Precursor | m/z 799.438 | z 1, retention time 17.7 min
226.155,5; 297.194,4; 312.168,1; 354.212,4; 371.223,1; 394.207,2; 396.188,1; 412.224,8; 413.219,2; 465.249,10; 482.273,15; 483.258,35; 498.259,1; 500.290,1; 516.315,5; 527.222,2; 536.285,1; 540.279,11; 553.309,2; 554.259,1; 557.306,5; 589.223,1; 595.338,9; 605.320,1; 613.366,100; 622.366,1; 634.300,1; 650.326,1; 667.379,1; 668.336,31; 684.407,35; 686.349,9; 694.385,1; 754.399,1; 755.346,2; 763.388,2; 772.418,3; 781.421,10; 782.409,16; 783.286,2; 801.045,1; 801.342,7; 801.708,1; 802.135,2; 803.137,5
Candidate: DAPKAGQL - 0.99
Mods: none
Share of listed intensity explained: 81%
Bonds covered: 7 of 7
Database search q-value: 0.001
Protein: SWI/SNF-related matrix-associated actin-dependent regulator of chromatin subfamily A member 4 (SMARCA4, P51532)
Location: 632-639
Organism: Homo sapiens
Measured neutral mass: 798.431 Da
Residues the ladder does not order: none
Peak identities: int. PK at 226.155, int. APK at 297.194, int. PKAG at 354.212, b4-H2O at 394.207, b4 at 412.224, b5-H2O at 465.249, int. PKAGQ at 482.273, b5 at 483.258, y5 at 516.315, b6 at 540.279, y6 at 613.366, b7-H2O at 650.326, y7-NH3 at 667.379, b7 at 668.336, y7 at 684.407, parent-H2O at 781.421, parent-NH3 at 782.409

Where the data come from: Derived from Homo sapiens. The samples were not digested with a protease. The instrument in this experiment was timsTOF SCP.